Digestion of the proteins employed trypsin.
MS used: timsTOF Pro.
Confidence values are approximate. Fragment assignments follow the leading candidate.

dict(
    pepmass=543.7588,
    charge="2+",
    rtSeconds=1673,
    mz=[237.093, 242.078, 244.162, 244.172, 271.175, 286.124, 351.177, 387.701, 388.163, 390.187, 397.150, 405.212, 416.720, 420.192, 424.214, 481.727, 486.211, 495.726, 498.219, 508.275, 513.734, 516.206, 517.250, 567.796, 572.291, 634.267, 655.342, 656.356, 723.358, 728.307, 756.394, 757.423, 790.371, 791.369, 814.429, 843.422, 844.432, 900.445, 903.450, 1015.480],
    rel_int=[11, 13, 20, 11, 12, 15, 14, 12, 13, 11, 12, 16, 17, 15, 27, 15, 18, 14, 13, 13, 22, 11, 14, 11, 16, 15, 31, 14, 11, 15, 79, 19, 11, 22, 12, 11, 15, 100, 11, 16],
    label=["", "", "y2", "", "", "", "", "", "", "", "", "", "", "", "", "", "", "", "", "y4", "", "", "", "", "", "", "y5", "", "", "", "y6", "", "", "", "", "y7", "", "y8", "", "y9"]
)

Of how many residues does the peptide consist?
The peptide is 10 residues long.

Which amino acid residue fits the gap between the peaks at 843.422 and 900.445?
For a gap of 57.023, the match is glycine (G), with residue mass 57.021.

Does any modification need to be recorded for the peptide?
No, there is none to report.

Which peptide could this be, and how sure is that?
#1 ADGSTFTYPK: 99%

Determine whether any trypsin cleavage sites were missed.
No missed cleavages.

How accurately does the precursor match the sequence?
By calculation the m/z is 543.7587, which means an error of +0.1 ppm.

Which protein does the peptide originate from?
Copper-binding protein MbnP-like domain-containing protein (SAMN05444388_102587, A0A1M5JL08), residues 80 to 89.